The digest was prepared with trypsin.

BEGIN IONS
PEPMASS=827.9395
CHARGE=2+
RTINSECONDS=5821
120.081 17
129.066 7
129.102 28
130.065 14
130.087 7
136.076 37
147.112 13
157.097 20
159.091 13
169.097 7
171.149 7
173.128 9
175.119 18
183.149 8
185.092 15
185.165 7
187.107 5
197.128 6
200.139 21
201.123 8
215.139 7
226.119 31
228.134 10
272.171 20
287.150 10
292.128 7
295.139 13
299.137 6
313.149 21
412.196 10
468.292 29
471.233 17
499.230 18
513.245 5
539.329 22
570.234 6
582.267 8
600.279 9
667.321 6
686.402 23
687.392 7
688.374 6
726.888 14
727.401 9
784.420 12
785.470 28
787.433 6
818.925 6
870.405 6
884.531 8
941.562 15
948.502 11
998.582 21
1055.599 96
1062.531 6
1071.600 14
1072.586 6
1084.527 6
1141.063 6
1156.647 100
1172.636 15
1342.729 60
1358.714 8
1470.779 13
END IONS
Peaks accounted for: 120.081 = imm. F, 157.097 = a2+, 159.091 = imm. W, 169.097 = int(AP), 175.119 = y1+, 185.092 = b2+, 197.128 = int(PV), 272.171 = y2+, 295.139 = b3-H2O+, 313.149 = b3+, 468.292 = y4+, 471.233 = a4+, 499.230 = b4+, 539.329 = y5+, 582.267 = b5-H2O+, 600.279 = b5+, 686.402 = y6+, 726.888 = y14-H2O++, 785.470 = y7+, 818.925 = parent-H2O++, 870.405 = b9+, 884.531 = y8+, 941.562 = y9+, 998.582 = y10+, 1055.599 = y11+, 1156.647 = y12+, 1342.729 = y13+, 1470.779 = y14+
Possible sequences:
#1 AP(ox)QWTGGGVVFAPVPR - 0.60
Observed mass: 1653.864 Da